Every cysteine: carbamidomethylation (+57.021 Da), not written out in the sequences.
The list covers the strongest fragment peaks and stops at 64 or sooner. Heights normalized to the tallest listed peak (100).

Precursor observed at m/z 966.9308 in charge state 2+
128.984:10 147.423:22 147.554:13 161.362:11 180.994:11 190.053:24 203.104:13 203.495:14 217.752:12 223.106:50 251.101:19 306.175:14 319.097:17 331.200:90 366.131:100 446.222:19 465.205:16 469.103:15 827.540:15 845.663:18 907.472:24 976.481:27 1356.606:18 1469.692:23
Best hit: SYDVIEQCSLEYDPSK
Confidence: 90%
Also possible: none found
Chemical formula: C83H125N19O32S; Matched intensity: 50%; Protein's organism: Trichoplusia ni
Peak assignments:
mz,ion
223.106,a2
251.101,b2
331.200,y3
366.131,b3
446.222,y4
465.205,b4

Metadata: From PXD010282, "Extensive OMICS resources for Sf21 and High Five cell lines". The study's record names Spodoptera frugiperda and Trichoplusia ni. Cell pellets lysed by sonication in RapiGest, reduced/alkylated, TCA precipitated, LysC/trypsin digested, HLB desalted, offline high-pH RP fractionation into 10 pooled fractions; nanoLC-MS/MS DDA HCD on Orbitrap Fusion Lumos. Recorded for this sample: strain: High Five; material: cells; extract: tryptic peptides, high pH reversed-phase prefractionated; method: MaxQuant Andromeda peak list, HCD FTMS. The sample was digested using trypsin. Note that fragments of known charge are reported as if singly charged.